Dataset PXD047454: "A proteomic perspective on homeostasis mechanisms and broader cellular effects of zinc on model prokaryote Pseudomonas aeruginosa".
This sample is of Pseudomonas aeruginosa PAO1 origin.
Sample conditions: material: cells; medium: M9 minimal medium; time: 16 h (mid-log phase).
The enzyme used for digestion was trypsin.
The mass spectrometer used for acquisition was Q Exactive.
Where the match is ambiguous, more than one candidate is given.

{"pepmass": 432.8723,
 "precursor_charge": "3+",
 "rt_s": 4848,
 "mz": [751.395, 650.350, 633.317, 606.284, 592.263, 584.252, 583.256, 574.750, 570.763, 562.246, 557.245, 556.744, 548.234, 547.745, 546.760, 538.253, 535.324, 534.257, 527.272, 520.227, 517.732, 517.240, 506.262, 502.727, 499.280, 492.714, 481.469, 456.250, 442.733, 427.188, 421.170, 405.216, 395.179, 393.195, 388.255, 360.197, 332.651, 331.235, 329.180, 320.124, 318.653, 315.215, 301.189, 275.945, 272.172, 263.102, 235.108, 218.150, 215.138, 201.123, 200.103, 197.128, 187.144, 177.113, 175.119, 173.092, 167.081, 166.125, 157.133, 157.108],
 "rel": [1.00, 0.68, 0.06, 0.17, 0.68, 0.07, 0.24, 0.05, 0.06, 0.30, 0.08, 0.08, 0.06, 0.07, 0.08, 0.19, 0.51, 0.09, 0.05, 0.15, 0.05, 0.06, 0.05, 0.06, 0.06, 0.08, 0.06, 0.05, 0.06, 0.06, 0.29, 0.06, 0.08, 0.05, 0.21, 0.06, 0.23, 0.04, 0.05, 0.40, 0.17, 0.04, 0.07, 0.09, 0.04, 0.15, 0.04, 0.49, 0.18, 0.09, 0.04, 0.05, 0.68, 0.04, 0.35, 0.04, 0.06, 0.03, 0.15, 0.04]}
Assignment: IAQALELC(cam)GQR with a calcium ion in place of two protons (+37.947 Da) (unlocalised) - 0.90
Protein match: Small ribosomal subunit protein uS4 (rpsD, O52759) | Organism: Pseudomonas aeruginosa
Peak labels:
y1	175.12
y3	360.20
y4	520.23
y5	633.32
y8^2	492.71
y9^2	556.74
y10^2	592.26
y10^3	395.18
y1-H2O	157.11
y9-H2O^2	547.75
y9-NH3^2	548.23
y10-H2O^2	583.26
a2	157.13
y9^2 iso1	557.25